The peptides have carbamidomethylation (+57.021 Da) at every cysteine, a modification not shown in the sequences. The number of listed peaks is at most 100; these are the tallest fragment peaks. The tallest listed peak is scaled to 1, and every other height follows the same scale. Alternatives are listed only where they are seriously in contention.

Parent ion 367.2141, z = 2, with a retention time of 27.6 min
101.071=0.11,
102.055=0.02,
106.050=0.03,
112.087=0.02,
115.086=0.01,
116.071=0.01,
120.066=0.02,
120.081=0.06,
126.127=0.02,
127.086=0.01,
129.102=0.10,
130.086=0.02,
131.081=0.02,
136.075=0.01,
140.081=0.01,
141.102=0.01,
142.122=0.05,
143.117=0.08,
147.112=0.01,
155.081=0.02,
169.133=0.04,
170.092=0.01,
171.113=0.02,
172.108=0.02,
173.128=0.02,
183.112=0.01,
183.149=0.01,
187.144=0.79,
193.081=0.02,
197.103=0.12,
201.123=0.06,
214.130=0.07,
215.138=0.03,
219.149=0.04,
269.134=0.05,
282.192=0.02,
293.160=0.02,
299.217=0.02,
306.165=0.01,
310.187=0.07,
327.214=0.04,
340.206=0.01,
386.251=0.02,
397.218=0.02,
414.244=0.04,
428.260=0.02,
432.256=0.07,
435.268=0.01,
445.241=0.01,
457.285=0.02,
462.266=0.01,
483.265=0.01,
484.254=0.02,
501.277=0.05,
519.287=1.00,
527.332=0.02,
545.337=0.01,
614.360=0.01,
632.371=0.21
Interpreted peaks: y(1) +S (106.05); y(2) +S (193.08); y(3) +L (306.17); y(4) +R (462.27); y(5) +G (519.29); y(6) +L (632.37); b(2) +TL (215.14); b(4) +GR (428.26); y(4)-17 (445.24); y(5)-18 (501.28); y(6)-18 (614.36); a(2) (187.14); int LG-28 (143.12); int LG (171.11); int LS-28 (173.13); int LS-18 (183.11); int LS (201.12); int GR (214.13); int LGR (327.21); int GRLS (414.24); R-17 immonium (112.09)
Best candidate: TLGRLSS 99%
Modifications: none | Elemental formula: C30H56N10O11 | Calculated monoisotopic mass: 732.4130 Da | Explained intensity: 69% | Protein match: Large ribosomal subunit protein uL13 (rplM, P70974) | Residues: 25-31 | Cleavage: one end was not made by the enzyme | Residues the ladder does not order: none

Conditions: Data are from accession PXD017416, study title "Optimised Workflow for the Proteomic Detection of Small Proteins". Taxon: Bacillus subtilis subsp. subtilis str. 168. Peptides were produced with trypsin as the protease. Peptides were fragmented with HCD.